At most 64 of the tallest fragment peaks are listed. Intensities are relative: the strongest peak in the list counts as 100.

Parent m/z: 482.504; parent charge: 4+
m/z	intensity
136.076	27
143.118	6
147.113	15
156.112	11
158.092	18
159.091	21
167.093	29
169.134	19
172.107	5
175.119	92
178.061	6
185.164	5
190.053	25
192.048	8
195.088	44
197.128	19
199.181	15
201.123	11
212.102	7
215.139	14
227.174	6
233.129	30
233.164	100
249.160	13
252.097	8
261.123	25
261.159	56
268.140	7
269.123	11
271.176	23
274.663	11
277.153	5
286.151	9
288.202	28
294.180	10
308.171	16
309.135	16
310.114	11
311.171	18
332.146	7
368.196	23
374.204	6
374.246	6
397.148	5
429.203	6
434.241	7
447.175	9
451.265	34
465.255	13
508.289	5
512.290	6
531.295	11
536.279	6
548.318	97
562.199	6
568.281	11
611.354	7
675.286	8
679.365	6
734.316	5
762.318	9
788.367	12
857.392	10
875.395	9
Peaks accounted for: y1+ +R = 175.119, y2+ +L = 288.202, y3+ +Y = 451.265, y4+ +P = 548.318, y4++ = 274.663, y5+ +M = 679.365, b2+ +LF = 261.159, b3+ +L = 374.246, b9++ = 568.281, y1-NH3+ = 158.092, y2-NH3+ = 271.176, y3-NH3+ = 434.241, y4-NH3+ = 531.295, a2+ = 233.164, LL-CO internal = 199.181, SI internal = 201.123, LL internal = 227.174, PY-CO internal = 233.129, YL-CO internal = 249.160, PY internal = 261.123, YL internal = 277.153, H[+57.0215]D internal = 310.114, HH[+57.0215] internal = 332.146, PYL internal = 374.204, H[+57.0215]DS internal = 397.148, DHH[+57.0215] internal = 447.175, DHH[+57.0215]D internal = 562.199, imm Y = 136.076
Suggested sequence: LFLLDHH[+57.0215]DSIMPYLR - 25%; or LFLLDH[+57.0215]HDSIMPYLR - 25%; or LFLLDHHD[+57.0215]SIMPYLR - 10%; or LFLLD[+57.0215]HHDSIMPYLR - 10%
Positional isomers that this scan does not fully resolve.
Neutral mass: 1925.987 Da

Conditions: Cleaved with trypsin. Fragmentation was carried out by HCD.